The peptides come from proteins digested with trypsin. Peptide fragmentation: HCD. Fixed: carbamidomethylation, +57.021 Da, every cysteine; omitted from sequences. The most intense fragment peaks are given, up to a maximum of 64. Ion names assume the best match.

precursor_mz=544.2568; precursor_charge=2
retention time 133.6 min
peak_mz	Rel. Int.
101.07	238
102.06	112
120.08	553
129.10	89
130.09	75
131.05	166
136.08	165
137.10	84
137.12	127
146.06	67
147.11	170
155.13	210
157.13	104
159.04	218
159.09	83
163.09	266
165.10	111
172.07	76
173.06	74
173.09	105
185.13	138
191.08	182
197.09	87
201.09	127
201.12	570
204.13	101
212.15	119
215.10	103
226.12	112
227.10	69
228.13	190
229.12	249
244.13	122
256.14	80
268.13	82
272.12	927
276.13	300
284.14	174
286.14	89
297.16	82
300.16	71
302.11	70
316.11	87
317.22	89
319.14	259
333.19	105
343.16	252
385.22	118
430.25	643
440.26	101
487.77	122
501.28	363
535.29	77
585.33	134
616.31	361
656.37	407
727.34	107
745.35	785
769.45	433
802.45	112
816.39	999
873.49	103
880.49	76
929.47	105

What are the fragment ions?
147.11 → y1 +K
333.19 → y2 +W
430.25 → y3 +P
501.28 → y4 +A
616.31 → y5 +D
745.35 → y6 +E
816.39 → y7 +A
929.47 → y8 +L
159.04 → b1 +[Carbamyl]-D
272.12 → b2 +L
343.16 → b3 +A
129.10 → y1-H2O
130.09 → y1-NH3
727.34 → y6-H2O
131.05 → a1
244.13 → a2
157.13 → internal LA-CO
173.09 → internal AE-CO
185.13 → internal LA
201.09 → internal AE
256.14 → internal PW-CO
284.14 → internal PW
316.11 → internal AED
102.06 → imm. E
159.09 → imm. W

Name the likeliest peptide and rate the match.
{"[Carbamyl]-DLAEDAPWK": "99%"}

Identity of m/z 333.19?
Assignment for m/z 333.19: y2, i.e. the last 2 residues (WK), charge 1+.

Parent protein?
Filamin-A (FLNA, P21333), residues 34 to 42 (shared; other genes: 2).

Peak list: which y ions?
y1, y2, y3, y4, y5, y6, y7 and y8.

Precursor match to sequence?
Against the calculated m/z of 544.2564, the error is +0.8 ppm.